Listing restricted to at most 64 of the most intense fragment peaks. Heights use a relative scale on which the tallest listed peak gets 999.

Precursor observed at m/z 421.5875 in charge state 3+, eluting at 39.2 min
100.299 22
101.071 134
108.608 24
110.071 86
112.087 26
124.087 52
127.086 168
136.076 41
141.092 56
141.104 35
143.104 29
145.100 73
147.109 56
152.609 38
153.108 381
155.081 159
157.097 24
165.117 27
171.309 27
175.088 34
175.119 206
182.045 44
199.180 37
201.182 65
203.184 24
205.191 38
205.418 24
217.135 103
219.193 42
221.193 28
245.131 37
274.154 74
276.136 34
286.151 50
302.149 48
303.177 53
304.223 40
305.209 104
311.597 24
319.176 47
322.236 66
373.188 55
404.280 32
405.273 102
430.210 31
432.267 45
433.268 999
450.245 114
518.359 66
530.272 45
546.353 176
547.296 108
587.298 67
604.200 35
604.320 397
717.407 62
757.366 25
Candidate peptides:
1) (itraq8)-QIIGPFQR | very high, 99%
Molecular formula: C51[13C]7H95N16[15N]O14 | Calculated monoisotopic mass: 1261.7450 Da | Intensity explained: 63% | Bond coverage: 7 of 7 | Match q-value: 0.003 | Protein match: RecF/RecN/SMC N-terminal domain-containing protein (A0A452G5J4) | Position in protein: 19-26
Interpreted peaks: 175.119 = y1+; 303.177 = y2+; 450.245 = y3+; 547.296 = y4+; 274.154 = y4++; 604.320 = y5+; 717.407 = y6+; 433.268 = b1+; 546.353 = b2+; 286.151 = y2-NH3+; 530.272 = y4-NH3+; 587.298 = y5-NH3+; 405.273 = a1+; 518.359 = a2+; 127.086 = GP-CO internal; 155.081 = GP internal; 276.136 = FQ internal; 302.149 = GPF internal; 373.188 = PFQ internal; 430.210 = GPFQ internal; 101.071 = imm Q; 112.087 = imm R-NH3

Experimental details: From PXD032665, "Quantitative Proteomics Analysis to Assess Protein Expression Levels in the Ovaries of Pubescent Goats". This sample is of Capra hircus origin. Sample details: strain: Anhui white goat; material: ovary; itraq mix: prepubertal and pubertal ovaries. Digestion protease: trypsin. Analysis was carried out on Q Exactive HF.